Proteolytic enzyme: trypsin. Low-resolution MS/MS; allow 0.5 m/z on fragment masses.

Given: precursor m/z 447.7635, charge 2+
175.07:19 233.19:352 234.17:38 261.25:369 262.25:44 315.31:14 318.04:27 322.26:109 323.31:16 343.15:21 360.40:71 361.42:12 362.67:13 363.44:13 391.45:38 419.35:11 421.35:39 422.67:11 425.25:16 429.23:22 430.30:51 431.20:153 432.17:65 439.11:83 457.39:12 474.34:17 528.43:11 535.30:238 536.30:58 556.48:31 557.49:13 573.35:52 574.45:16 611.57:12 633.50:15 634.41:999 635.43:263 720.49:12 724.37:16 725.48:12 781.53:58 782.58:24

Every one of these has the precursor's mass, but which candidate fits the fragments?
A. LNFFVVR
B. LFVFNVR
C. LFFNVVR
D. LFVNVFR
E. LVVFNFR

Candidate D.

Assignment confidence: firm
Fragment annotation: a2 at 233.19, b2 at 261.25, y2 at 322.26, b3 at 360.40, b3 M+1 at 361.42, y6^2 at 391.45, y3 at 421.35, precursor-H2O^2 at 439.11, b4 at 474.34, y4 at 535.30, y4 M+1 at 536.30, b5-NH3 at 556.48, b5-NH3 M+1 at 557.49, b5 at 573.35, b5 M+1 at 574.45, y5 at 634.41, y5 M+1 at 635.43, b6 at 720.49, y6 at 781.53, y6 M+1 at 782.58